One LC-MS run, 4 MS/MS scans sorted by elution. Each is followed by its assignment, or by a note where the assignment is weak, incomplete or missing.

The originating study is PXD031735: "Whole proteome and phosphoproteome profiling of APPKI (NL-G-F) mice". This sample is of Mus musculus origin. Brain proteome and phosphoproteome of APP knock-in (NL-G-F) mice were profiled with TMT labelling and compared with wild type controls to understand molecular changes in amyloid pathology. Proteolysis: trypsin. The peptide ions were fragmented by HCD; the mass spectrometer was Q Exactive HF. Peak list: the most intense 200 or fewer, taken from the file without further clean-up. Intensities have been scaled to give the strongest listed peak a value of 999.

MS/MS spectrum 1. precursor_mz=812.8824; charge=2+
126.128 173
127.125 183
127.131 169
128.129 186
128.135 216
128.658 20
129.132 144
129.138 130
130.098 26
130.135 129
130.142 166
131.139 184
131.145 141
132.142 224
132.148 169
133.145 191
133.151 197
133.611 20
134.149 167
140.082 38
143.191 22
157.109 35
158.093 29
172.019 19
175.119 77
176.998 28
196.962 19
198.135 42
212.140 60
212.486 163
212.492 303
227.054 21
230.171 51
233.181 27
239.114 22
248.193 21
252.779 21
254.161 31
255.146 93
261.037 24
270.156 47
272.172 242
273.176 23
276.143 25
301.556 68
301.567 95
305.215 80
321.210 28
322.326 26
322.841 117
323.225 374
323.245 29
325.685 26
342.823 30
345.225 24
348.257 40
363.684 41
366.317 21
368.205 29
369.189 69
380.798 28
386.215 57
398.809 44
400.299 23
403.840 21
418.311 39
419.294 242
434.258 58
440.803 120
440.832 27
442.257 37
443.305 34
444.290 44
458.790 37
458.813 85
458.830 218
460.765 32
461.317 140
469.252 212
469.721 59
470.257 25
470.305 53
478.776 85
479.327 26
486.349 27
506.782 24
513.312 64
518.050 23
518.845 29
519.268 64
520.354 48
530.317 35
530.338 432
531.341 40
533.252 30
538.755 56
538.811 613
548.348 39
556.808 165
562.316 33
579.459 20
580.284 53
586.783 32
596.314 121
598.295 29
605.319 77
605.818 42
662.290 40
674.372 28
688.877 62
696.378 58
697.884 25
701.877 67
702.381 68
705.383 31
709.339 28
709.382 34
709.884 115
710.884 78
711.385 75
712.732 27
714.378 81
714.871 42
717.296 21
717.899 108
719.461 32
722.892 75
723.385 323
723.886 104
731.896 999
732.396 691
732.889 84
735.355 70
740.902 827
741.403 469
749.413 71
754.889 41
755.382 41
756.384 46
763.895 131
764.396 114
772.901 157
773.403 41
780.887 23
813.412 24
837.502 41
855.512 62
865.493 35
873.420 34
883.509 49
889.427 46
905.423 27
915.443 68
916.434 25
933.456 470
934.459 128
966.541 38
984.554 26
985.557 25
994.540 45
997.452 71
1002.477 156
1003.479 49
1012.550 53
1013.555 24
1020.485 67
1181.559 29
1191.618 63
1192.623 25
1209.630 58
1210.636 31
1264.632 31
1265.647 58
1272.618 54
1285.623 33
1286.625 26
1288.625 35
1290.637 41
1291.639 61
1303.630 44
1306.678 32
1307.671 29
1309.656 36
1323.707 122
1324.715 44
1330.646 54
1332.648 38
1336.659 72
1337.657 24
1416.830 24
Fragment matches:
175.119 y1
272.172 y2
386.215 y3
533.252 y4
662.290 y5
997.452 y8
461.317 b1
157.109 y1-H2O
158.093 y1-NH3
254.161 y2-H2O
255.146 y2-NH3
368.205 y3-H2O
369.189 y3-NH3
469.252 y4-CH4SO
598.295 y5-CH4SO
735.355 y6-CH4SO
933.456 y8-CH4SO
530.338 b2-H3PO4
865.493 b5-H3PO4
994.540 b6-H3PO4
763.895 p-H3PO4^2
780.887 p-CH4SO^2
305.215 tag ion
126.128 tag reporter
127.125 tag reporter
127.131 tag reporter
128.129 tag reporter
128.135 tag reporter
129.132 tag reporter
129.138 tag reporter
130.135 tag reporter
130.142 tag reporter
131.139 tag reporter
131.145 tag reporter
132.142 tag reporter
132.148 tag reporter
133.145 tag reporter
133.151 tag reporter
134.149 tag reporter
273.176 y2 isotope
470.257 y4-CH4SO isotope
531.341 b2-H3PO4 isotope
764.396 p-H3PO4^2 isotope
934.459 y8-CH4SO isotope
Candidate peptides:
1) (+304.21)-RS(+79.97)PTHEM(+15.99)NPR - good
Formula: C57[13C]7H107N20[15N]2O23PS
Explained intensity: 32%
Bond coverage: 7 of 9

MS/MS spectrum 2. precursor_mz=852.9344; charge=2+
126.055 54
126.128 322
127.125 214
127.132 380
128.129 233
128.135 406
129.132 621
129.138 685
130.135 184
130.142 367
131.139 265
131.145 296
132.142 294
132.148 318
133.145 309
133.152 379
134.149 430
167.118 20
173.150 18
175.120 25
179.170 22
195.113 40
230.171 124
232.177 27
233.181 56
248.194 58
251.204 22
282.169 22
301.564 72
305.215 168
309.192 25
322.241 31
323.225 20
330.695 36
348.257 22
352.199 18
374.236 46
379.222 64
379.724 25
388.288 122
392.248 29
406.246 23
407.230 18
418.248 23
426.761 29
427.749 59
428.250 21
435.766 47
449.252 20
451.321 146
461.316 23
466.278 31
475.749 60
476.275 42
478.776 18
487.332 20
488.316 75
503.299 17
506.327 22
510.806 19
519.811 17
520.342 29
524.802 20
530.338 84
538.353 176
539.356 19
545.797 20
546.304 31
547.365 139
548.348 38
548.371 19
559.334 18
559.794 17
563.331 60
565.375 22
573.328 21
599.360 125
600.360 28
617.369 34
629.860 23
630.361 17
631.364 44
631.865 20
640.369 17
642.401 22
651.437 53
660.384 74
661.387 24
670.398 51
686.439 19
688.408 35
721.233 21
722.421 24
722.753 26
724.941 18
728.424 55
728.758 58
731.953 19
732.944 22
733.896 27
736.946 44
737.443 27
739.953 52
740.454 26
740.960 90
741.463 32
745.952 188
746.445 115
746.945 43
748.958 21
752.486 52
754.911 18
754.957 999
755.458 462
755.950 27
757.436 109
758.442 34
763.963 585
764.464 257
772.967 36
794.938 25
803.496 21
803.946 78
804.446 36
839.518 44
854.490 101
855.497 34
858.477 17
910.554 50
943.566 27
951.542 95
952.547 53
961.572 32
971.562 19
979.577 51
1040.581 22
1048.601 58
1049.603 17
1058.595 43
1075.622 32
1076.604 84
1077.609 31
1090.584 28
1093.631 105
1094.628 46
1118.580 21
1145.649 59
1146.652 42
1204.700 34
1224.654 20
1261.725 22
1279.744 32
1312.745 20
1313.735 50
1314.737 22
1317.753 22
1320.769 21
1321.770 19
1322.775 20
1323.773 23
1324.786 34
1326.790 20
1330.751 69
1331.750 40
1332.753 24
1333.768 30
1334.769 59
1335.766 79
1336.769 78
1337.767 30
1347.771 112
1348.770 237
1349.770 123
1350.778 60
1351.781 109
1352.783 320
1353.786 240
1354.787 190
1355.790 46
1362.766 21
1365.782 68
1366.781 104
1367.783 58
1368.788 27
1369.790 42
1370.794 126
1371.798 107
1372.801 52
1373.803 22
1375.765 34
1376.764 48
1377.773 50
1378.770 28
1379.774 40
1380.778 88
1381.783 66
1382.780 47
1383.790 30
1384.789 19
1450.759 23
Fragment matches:
451.321 y1
538.353 y2
651.437 y3
752.486 y4
392.248 b1
548.348 b2
520.342 y2-H2O
530.338 b2-H2O
617.369 b3-H3PO4
688.408 b4-H3PO4
803.946 p-H3PO4^2
305.215 tag ion
126.128 tag reporter
127.125 tag reporter
127.132 tag reporter
128.129 tag reporter
128.135 tag reporter
129.132 tag reporter
129.138 tag reporter
130.135 tag reporter
130.142 tag reporter
131.139 tag reporter
131.145 tag reporter
132.142 tag reporter
132.148 tag reporter
133.145 tag reporter
133.152 tag reporter
134.149 tag reporter
539.356 y2 isotope
804.446 p-H3PO4^2 isotope
Candidate peptides:
1) (+304.21)-SRS(+79.97)AS(+79.97)TISK(+304.21) - tentative
2) (+304.21)-S(+79.97)RS(+79.97)ASTISK(+304.21) - speculative
3) (+304.21)-S(+79.97)RSAS(+79.97)TISK(+304.21) - speculative

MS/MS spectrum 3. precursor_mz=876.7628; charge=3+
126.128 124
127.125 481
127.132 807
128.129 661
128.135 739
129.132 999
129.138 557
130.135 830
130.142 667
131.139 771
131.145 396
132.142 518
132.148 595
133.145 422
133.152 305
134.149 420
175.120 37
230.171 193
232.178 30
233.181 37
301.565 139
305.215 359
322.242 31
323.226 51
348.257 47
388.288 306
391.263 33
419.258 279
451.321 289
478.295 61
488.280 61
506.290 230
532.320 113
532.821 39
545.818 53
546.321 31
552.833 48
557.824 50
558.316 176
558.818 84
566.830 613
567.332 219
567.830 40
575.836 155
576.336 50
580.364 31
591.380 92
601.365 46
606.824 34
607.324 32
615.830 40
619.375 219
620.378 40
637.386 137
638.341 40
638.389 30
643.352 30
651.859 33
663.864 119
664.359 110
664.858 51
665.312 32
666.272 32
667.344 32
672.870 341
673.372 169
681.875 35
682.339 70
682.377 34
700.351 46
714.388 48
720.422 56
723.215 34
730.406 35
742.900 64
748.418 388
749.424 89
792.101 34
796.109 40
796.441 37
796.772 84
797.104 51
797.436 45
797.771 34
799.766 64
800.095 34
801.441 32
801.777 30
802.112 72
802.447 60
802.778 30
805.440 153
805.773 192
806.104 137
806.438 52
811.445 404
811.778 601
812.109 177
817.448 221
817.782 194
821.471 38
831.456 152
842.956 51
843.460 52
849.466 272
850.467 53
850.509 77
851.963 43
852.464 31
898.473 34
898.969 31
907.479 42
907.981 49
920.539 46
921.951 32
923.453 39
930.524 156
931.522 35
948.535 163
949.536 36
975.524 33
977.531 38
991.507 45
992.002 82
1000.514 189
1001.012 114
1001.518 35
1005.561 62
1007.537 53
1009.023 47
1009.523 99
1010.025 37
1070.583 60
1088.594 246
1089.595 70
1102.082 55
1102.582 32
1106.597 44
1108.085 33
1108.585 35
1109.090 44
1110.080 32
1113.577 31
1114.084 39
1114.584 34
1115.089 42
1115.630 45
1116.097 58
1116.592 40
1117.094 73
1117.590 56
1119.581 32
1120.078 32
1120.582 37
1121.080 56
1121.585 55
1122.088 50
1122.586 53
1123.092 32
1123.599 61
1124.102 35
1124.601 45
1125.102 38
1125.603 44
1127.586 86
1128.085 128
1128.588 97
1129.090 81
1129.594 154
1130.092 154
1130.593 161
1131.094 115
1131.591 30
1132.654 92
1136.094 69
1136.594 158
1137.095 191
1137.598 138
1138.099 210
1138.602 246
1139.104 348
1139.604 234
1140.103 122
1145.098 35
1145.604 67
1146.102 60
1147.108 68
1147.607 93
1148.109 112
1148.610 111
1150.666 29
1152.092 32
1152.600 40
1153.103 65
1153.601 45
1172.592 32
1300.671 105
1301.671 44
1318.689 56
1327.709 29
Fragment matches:
451.321 y1
580.364 y2
637.386 y3
850.509 y5
532.320 y7^2
419.258 b1
506.290 b2
619.375 b3
748.418 b4
849.466 b5
948.535 b6
1005.561 b7
1132.654 y8-H3PO4
566.830 y8-H3PO4^2
672.870 y10-H3PO4^2
488.280 b2-H2O
601.365 b3-H2O
730.406 b4-H2O
831.456 b5-H2O
930.524 b6-H2O
1088.594 b8-H3PO4
1300.671 b10-H3PO4
391.263 a1
478.295 a2
591.380 a3
720.422 a4
821.471 a5
920.539 a6
305.215 tag ion
126.128 tag reporter
127.125 tag reporter
127.132 tag reporter
128.129 tag reporter
128.135 tag reporter
129.132 tag reporter
129.138 tag reporter
130.135 tag reporter
130.142 tag reporter
131.139 tag reporter
131.145 tag reporter
132.142 tag reporter
132.148 tag reporter
133.145 tag reporter
133.152 tag reporter
134.149 tag reporter
532.821 y7^2 isotope
567.332 y8-H3PO4^2 isotope
567.830 y8-H3PO4^2 2nd isotope
620.378 b3 isotope
638.389 y3 isotope
673.372 y10-H3PO4^2 isotope
749.424 b4 isotope
850.467 b5 isotope
931.522 b6-H2O isotope
949.536 b6 isotope
1089.595 b8-H3PO4 isotope
1301.671 b10-H3PO4 isotope
Candidate peptides:
1) (+304.21)-NSLETVGT(+79.97)PDS(+79.97)GRGRGEK(+304.21) - firm
Formula: C90[13C]14H178N28[15N]4O42P2
Explained intensity: 57%
Bond coverage: 12 of 17

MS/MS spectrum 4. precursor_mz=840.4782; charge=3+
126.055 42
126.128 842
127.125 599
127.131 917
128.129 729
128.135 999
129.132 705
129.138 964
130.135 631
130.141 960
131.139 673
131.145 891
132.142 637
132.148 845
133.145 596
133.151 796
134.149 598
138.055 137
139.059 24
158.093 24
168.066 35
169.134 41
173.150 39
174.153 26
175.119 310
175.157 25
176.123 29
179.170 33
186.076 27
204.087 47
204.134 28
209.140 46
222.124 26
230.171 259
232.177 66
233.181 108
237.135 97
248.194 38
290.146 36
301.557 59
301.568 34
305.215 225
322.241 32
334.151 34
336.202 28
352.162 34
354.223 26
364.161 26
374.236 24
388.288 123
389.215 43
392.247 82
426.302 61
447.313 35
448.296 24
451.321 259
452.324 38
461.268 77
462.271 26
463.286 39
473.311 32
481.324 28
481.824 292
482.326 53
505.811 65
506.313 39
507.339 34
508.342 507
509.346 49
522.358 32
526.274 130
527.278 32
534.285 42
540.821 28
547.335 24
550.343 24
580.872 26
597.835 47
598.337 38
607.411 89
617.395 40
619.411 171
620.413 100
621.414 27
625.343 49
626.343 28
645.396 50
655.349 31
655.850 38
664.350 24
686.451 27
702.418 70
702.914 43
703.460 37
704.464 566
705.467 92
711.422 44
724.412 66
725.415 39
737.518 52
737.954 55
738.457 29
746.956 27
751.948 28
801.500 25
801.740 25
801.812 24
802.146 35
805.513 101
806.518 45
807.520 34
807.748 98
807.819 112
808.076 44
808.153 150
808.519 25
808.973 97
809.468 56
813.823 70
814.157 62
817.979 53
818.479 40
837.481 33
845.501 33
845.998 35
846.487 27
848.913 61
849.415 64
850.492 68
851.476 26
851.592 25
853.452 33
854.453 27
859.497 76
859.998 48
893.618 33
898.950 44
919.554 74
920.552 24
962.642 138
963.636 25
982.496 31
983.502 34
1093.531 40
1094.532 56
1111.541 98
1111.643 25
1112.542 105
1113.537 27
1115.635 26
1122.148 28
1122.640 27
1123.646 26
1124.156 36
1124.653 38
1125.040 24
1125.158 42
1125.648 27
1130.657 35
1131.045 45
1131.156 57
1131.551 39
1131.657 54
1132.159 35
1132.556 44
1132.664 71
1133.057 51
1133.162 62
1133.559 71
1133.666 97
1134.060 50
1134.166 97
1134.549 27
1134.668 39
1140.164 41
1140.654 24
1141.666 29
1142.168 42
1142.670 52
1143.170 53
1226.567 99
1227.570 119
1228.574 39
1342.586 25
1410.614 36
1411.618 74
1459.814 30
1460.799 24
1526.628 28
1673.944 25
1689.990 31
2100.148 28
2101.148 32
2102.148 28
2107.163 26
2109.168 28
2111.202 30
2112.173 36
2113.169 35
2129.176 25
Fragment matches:
451.321 y1
508.342 y2
607.411 y3
704.464 y4
805.513 y5
919.554 y6
1132.664 y8
1459.814 y11
737.518 b1
893.618 b2
447.313 b2^2
686.451 y4-H2O
1115.635 y8-NH3
962.642 b3-H3PO4
481.824 b3-H3PO4^2
580.872 b5-H3PO4^2
645.396 b6-H3PO4^2
702.418 b7-H3PO4^2
751.948 b8-H3PO4^2
808.973 b9-H3PO4^2
859.497 b10-H3PO4^2
807.819 p-H3PO4^3
305.215 tag ion
126.128 tag reporter
127.125 tag reporter
127.131 tag reporter
128.129 tag reporter
128.135 tag reporter
129.132 tag reporter
129.138 tag reporter
130.135 tag reporter
130.141 tag reporter
131.139 tag reporter
131.145 tag reporter
132.142 tag reporter
132.148 tag reporter
133.145 tag reporter
133.151 tag reporter
134.149 tag reporter
452.324 y1 isotope
482.326 b3-H3PO4^2 isotope
509.346 y2 isotope
702.914 b7-H3PO4^2 isotope
705.467 y4 isotope
806.518 y5 isotope
807.520 y5 2nd isotope
808.153 p-H3PO4^3 isotope
809.468 b9-H3PO4^2 isotope
859.998 b10-H3PO4^2 isotope
920.552 y6 isotope
Candidate peptides:
1) (+304.21)-K(+304.21)RS(+79.97)PTENVNTPVGK(+304.21) - firm
Formula: C88[13C]21H187N24[15N]6O34P
Explained intensity: 69%
Bond coverage: 10 of 13